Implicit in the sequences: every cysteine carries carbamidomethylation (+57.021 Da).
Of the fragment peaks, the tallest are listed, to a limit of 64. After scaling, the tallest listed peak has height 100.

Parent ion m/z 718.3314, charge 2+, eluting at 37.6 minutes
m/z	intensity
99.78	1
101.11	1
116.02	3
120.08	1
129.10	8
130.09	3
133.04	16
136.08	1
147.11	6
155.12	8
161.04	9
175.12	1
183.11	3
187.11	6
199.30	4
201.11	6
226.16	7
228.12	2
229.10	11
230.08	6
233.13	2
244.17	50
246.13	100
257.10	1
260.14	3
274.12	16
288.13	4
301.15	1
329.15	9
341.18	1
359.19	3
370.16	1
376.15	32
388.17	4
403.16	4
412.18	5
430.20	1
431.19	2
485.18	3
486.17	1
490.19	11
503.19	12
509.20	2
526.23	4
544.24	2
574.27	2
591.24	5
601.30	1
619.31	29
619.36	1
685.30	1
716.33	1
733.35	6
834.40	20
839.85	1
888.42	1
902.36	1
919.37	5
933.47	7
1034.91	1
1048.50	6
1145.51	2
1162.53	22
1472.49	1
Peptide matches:
1. CINDVTNPYDPK | 99%
PTMs: only the fixed ones
Chemical formula: C61H94N16O22S
Monoisotopic mass: 1434.6449 Da
Mass error: +2.3 ppm
Explained intensity: 79%
Bonds covered: 9 of 11
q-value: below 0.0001
Order not shown by the fragments: C1-I2, P8-Y9
Peak assignments: 147.11 [y1]; 244.17 [y2]; 359.19 [y3]; 619.31 [y5]; 733.35 [y6]; 834.40 [y7]; 933.47 [y8]; 1048.50 [y9]; 1162.53 [y10]; 274.12 [b2]; 388.17 [b3]; 503.19 [b4]; 129.10 [y1-H2O]; 130.09 [y1-NH3]; 226.16 [y2-H2O]; 341.18 [y3-H2O]; 601.30 [y5-H2O]; 716.33 [y6-NH3]; 1145.51 [y10-NH3]; 370.16 [b3-H2O]; 485.18 [b4-H2O]; 486.17 [b4-NH3]; 685.30 [b6-H2O]; 133.04 [a1]; 246.13 [a2]; 230.08 [int. ND]; 329.15 [int. NDV]; 376.15 [int. PYD]; 430.20 [int. NDVT]; 490.19 [int. NPYD]; 101.11 [imm(K)]; 136.08 [imm(Y)]

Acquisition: Organism(s): Schistosoma mansoni. Recorded for this sample: material: esophageal fragment; time: adult, 45 days after mouse infection. Cleavage enzyme: trypsin.